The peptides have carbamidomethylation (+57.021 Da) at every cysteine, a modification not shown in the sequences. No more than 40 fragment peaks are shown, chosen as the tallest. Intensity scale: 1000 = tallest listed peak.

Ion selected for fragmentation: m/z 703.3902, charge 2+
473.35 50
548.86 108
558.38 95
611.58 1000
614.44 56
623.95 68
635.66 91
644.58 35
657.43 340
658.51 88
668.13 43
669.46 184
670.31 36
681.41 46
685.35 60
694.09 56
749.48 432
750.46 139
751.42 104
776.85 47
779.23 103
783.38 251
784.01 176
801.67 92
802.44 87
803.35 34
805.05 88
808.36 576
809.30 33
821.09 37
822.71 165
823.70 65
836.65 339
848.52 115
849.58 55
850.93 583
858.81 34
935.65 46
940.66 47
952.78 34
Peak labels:
m/z 558.38: b5
m/z 611.58: y10^2+
m/z 657.43: b6
m/z 658.51: b6 iso1
m/z 668.13: y11^2+
m/z 749.48: y6
m/z 750.46: y6 iso1
m/z 848.52: y7
m/z 849.58: y7 iso1
Candidates, best first: {"ALPYLVPSYNIR": 0.90}
PTMs: none
Elemental formula: C67H104N16O17
Precursor mass error: -7.6 ppm
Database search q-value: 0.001
Taxon: Chlamydomonas reinhardtii
Neutral mass: 1404.766 Da
Order taken from the database: P3-L5, P7-R12

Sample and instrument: Biological source: Chlamydomonas reinhardtii. Conditions of this sample: run type: fraction series; strain: UTEX 2337 (cell wall-less); material: whole cells; extract: nuclear extract (CelLytic PN kit); method: size exclusion fractionation (BioSep-SEC-s4000), Orbitrap Fusion; fraction: 34. The protease used was trypsin. Low-resolution MS/MS; allow 0.5 m/z on fragment masses.